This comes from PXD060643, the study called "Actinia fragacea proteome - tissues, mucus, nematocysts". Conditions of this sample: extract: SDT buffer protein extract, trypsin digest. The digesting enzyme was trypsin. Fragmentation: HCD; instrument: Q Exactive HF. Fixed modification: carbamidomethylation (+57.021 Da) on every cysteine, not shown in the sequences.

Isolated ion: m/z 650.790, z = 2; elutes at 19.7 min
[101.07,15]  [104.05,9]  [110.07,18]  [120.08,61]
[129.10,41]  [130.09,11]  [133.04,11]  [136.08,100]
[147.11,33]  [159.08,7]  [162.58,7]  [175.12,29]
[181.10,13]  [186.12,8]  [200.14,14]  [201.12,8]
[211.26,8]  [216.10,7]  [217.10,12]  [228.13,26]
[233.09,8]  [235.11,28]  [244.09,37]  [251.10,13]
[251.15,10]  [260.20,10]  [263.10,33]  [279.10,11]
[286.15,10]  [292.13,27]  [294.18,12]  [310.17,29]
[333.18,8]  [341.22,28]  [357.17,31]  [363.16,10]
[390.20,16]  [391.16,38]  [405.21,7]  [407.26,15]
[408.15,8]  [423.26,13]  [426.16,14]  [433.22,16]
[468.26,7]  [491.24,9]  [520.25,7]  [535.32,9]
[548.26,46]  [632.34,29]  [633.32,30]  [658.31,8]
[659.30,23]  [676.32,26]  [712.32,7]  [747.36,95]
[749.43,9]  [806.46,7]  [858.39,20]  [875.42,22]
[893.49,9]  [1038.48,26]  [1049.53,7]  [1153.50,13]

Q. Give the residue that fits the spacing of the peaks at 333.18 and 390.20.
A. For a gap of 57.02, the match is glycine (G), with residue mass 57.02.

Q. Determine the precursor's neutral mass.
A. With 1.00728 as the proton mass, (m/z − 1.00728) × 2 = 1299.565 Da.

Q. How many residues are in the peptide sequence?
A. Peptide length = 12 residues.

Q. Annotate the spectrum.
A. 101.07: imm Q, 120.08: imm F, 129.10: y1-H2O, 130.09: y1-NH3, 136.08: imm Y, 147.11: y1, 159.08: int GT, 216.10: int GTG, 235.11: a2, 244.09: int GGE, 251.10: int DY-CO, 263.10: b2, 279.10: int DY, 292.13: int YQ, 333.18: y3, 363.16: int YQA, 390.20: y4, 408.15: b3-H2O, 426.16: b3, 491.24: y5, 548.26: y6, 658.31: y7-H2O, 659.30: y7-NH3, 676.32: y7, 747.36: y8, 858.39: y9-NH3, 875.42: y9, 1038.48: y10, 1153.50: y11

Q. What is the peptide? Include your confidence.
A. FDYQAQGTGGEK - very high, 99%

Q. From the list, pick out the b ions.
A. b2 and b3.

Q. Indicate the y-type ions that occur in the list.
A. y1, y3, y4, y5, y6, y7, y8, y9, y10 and y11.